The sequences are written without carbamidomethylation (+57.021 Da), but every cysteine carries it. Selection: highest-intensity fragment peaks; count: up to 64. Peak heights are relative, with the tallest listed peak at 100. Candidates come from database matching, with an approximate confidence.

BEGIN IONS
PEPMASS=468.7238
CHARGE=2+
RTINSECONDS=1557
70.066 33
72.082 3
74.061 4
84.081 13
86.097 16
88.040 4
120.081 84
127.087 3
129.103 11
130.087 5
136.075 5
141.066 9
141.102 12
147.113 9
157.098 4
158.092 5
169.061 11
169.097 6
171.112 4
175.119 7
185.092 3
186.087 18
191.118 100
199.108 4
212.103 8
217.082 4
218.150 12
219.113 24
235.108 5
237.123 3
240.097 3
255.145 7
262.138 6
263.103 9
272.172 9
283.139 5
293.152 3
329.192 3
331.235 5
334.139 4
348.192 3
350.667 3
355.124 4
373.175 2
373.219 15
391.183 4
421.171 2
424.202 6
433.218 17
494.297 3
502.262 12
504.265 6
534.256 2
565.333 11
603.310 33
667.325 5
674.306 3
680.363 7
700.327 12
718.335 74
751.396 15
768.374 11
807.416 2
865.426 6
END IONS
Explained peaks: 175.119 = y1 | 272.172 = y2 | 373.219 = y3 | 502.262 = y4 | 603.310 = y5 | 718.335 = y6 | 219.113 = b2 | 334.139 = b3 | 158.092 = y1-NH3 | 255.145 = y2-NH3 | 293.152 = y5-H2O++ | 700.327 = y6-H2O | 350.667 = y6-H2O++ | 424.202 = y7-H2O++ | 191.118 = a2 | 171.112 = int. TP-CO | 199.108 = int. TP | 217.082 = int. DT | 235.108 = int. FD-CO | 263.103 = int. FD | 70.066 = imm. P | 74.061 = imm. T | 88.040 = imm. D | 120.081 = imm. F
Ranking:
- AFDTETPR	99%
Modified residues: none; Chemical formula: C40H61N11O15; Error: -1.9 ppm; Share of listed intensity explained: 63%; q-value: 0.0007; Observed mass: 935.433 Da; Order not shown by the fragments: A1-F2
Apparently also in the isolation window: APTYIEDK (2+, m/z 468.74): 147.113 = y1 | 169.097 = b2 | 262.138 = y2 | 391.183 = y3 | 504.265 = y4 | 667.325 = y5 | 768.374 = y6 | 865.426 = y7

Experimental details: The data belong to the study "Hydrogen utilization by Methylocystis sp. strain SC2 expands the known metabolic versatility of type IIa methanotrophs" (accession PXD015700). This one is from Methylocystis hydrogenophila. Sample details: strain: SC2; material: cells. Proteolysis: trypsin. Acquisition instrument: Q Exactive.